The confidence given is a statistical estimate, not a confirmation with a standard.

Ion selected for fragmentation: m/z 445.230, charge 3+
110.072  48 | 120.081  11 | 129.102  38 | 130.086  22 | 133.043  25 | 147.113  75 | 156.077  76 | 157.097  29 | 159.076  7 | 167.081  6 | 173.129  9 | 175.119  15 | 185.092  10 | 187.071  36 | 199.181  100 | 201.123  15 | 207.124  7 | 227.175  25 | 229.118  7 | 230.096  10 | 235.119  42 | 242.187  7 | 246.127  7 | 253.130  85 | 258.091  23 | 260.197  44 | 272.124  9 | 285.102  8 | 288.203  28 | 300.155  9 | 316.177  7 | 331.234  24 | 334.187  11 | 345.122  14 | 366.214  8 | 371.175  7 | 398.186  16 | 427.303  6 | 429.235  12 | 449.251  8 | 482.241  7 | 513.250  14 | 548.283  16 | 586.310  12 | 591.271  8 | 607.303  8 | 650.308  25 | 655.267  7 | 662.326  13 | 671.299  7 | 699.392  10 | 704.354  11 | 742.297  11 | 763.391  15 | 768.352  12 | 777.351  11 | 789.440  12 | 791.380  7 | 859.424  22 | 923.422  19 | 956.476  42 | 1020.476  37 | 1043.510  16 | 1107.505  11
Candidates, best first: {"LLSPC(cam)LHM(ox)LPH": "99%"}
Mods: carbamidomethylation on C5 and oxidation on M8
Elemental formula: C59H96N16O15S2
Monoisotopic mass: 1332.6682 Da
Bond coverage: 9 of 10
Measured neutral mass: 1332.668 Da
What each peak is: a2 (199.181) | y2 (253.130) | y1 (156.077) | immonium H (110.072) | y8-64 (956.476) | y2-18 (235.119) | y8 (1020.476) | b2 (227.175) | immonium C(cam) (133.043) | y5 (650.308) | y7-64 (859.424) | y7 (923.422) | LHM(ox) internal (398.186) | y9-64 (1043.510) | y6 (763.391) | SPC(cam) internal (345.122) | y4 (513.250) | y5-64 (586.310) | PC(cam)LHM(ox)L internal (768.352) | y9 (1107.505) | y6-64 (699.392) | y4-64 (449.251) | y3 (366.214) | PC(cam)L internal (371.175) | PC(cam)LHM(ox) internal (655.267)

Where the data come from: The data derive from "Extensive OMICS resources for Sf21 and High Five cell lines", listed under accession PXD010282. The study covers Spodoptera frugiperda and Trichoplusia ni. Conditions of this sample: strain: Sf21; material: cells; extract: tryptic peptides, high pH reversed-phase prefractionated; method: MaxQuant Andromeda peak list, HCD FTMS. Proteins were cut into peptides with trypsin. Where isotope peaks gave a fragment's charge, it was converted to its singly charged m/z.